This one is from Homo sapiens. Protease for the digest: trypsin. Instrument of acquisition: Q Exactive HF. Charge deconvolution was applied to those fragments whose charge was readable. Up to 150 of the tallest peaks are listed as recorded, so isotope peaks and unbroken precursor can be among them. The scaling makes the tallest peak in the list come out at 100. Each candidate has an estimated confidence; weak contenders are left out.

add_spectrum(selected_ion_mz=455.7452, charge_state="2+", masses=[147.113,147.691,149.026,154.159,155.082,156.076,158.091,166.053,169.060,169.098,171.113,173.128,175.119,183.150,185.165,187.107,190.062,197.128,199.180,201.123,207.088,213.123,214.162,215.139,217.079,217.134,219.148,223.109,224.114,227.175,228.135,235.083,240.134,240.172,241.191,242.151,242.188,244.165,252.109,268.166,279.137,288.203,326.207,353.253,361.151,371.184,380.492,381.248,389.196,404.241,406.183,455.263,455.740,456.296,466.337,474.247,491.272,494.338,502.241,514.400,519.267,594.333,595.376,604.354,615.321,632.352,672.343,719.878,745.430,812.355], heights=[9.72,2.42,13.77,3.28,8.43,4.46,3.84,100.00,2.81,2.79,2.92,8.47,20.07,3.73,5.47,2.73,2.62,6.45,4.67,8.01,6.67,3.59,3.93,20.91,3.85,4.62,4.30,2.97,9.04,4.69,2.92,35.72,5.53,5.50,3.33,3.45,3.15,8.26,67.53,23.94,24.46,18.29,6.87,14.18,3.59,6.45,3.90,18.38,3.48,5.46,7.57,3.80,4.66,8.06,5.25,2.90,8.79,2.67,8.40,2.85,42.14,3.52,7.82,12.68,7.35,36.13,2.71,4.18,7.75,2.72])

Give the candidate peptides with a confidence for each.
NHPGLLLM[+15.9949]
Conf.: almost certain

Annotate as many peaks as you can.
int PG 155.082
y1 166.053
int GL 171.113
int LL-CO 199.180
y2-CH4SO 215.139
a2 224.114
int LL 227.175
b2-NH3 235.083
b2 252.109
int PGL 268.166
y2 279.137
int PGLL 381.248
b4 406.183
a5 491.272
b5-NH3 502.241
b5 519.267
a6 604.354
b6-NH3 615.321
b6 632.352
b7 745.430

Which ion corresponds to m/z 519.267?
That's b5 at m/z 519.267, in other words the first 5 residues (NHPGL), charge 1+.